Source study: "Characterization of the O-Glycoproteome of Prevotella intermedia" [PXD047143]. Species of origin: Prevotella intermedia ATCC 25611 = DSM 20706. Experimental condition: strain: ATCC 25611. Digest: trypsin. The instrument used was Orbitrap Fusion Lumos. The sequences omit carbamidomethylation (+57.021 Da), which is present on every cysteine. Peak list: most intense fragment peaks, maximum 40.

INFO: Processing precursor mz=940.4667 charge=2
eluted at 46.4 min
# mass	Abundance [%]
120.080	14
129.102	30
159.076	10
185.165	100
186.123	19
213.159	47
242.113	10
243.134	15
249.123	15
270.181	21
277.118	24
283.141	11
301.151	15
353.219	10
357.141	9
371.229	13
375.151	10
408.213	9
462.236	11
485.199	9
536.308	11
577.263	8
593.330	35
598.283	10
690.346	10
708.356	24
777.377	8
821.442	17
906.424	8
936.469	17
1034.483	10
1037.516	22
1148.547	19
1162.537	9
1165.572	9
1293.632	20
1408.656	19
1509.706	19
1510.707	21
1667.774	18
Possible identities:
1. VLGTTDGAQTDLDGKFEL | 0.99
Precursor error: -1.2 ppm
Bonds covered: 13 of 17
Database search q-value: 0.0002
Measured neutral mass: 1878.919 Da
Termini: one end was not made by the enzyme
Order taken from the database: V1-L2, G7-A8, F16-L18
Interpreted peaks: imm(F) (120.08), int. GT (159.08), a2 (185.17), int. GK (186.12), b2 (213.16), y2-H2O (243.13), int. FE-CO (249.12), b3 (270.18), int. FE (277.12), int. AQT-H2O (283.14), int. AQT (301.15), b4-H2O (353.22), b4 (371.23), int. GTTD (375.15), y3 (408.21), int. GKFE (462.24), y4 (536.31), y5 (593.33), y6-H2O (690.35), y6 (708.36), y7 (821.44), y8 (936.47), y9 (1037.52), y10-NH3 (1148.55), y10 (1165.57), y12 (1293.63), y13 (1408.66), y14 (1509.71), y14 13C (1510.71), y16 (1667.77)